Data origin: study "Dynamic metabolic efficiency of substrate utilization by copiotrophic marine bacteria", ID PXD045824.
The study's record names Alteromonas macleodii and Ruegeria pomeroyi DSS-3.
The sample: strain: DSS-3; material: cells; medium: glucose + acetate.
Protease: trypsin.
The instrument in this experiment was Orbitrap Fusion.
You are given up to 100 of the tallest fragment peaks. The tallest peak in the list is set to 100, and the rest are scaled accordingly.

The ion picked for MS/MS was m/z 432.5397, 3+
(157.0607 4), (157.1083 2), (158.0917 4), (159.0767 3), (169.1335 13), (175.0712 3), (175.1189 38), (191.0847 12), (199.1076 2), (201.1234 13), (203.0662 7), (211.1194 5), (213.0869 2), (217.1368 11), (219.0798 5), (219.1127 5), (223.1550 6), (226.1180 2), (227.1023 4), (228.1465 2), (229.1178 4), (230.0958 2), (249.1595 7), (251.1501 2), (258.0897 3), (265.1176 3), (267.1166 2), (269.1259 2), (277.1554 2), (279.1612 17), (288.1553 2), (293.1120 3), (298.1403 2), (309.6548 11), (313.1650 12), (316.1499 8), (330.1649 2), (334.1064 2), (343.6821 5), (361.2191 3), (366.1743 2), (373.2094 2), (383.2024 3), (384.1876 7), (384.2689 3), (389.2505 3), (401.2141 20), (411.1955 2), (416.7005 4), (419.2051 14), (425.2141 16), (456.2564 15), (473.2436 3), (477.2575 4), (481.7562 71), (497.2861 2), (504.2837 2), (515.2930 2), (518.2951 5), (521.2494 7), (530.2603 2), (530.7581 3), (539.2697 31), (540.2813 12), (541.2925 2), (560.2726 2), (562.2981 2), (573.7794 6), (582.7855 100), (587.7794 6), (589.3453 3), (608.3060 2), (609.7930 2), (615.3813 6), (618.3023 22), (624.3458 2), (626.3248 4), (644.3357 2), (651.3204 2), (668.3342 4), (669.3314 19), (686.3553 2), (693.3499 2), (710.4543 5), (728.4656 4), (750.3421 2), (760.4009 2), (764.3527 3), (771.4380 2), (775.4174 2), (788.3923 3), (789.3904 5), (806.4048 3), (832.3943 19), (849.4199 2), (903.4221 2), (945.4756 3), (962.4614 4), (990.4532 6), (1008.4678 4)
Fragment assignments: {"175.1189": "y1 +R", "401.2141": "y3 +PE", "279.1612": "y4(2+) +R", "686.3553": "y5 +E", "343.6821": "y5(2+)", "849.4199": "y6 +Y", "425.2141": "y6(2+)", "481.7562": "y7(2+) +L", "539.2697": "y8(2+) +D", "582.7855": "y9(2+) +S", "219.0798": "b2 +MS", "334.1064": "b3 +D", "157.1083": "y1-H2O", "158.0917": "y1-NH3", "383.2024": "y3-H2O", "384.1876": "y3-NH3", "669.3314": "y5-NH3", "832.3943": "y6-NH3", "416.7005": "y6-NH3(2+)", "945.4756": "y7-NH3", "473.2436": "y7-NH3(2+)", "530.2603": "y8-H2O(2+)", "530.7581": "y8-NH3(2+)", "573.7794": "y9-H2O(2+)", "191.0847": "a2", "175.0712": "int SD-CO", "199.1076": "int PE-CO", "201.1234": "int DL-CO", "203.0662": "int SD", "227.1023": "int PE", "229.1178": "int DL", "249.1595": "int LY-CO", "265.1176": "int YE-CO", "277.1554": "int LY", "293.1120": "int YE", "298.1403": "int SDL-H2O", "316.1499": "int SDL", "562.2981": "int LYER"}
What it could be:
- MSDLYERPER - secure, 99%
Mods: none | Theoretical neutral mass: 1294.5976 Da | Mass error: -0.2 ppm | Explained intensity: 63% | Protein: Threonine synthase (thrC, Q5LNY2) | Taxon: Ruegeria pomeroyi | Precursor neutral mass: 1294.597 Da | Residues the ladder does not order: P8-E9